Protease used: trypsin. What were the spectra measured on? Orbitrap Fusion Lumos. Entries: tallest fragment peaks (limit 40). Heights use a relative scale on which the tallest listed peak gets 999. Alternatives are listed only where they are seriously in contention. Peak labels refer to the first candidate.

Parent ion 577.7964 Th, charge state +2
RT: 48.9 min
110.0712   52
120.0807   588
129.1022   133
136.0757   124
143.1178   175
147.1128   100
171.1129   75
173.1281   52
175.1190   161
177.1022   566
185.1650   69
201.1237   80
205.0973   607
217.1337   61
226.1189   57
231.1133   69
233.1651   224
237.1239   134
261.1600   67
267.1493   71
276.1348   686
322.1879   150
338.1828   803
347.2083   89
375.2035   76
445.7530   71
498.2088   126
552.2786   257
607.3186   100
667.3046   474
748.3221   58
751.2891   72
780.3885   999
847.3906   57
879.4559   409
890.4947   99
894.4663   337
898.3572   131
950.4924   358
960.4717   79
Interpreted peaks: 175.1190 (y1); 338.1828 (y2); 552.2786 (y4); 667.3046 (y5); 780.3885 (y6); 879.4559 (y7); 950.4924 (y8); 205.0973 (b2); 276.1348 (b3); 375.2035 (b4); 177.1022 (a2); 347.2083 (a4); 143.1178 (internal AV-CO); 171.1129 (internal AV); 120.0807 (F immonium); 136.0757 (Y immonium)
Sequences that fit:
* GFAVLDVN[+0.9840]YR (99%)
Cleavages seen: 7 of 9
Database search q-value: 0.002
Stretches of unproven order: G1-F2, V7-N8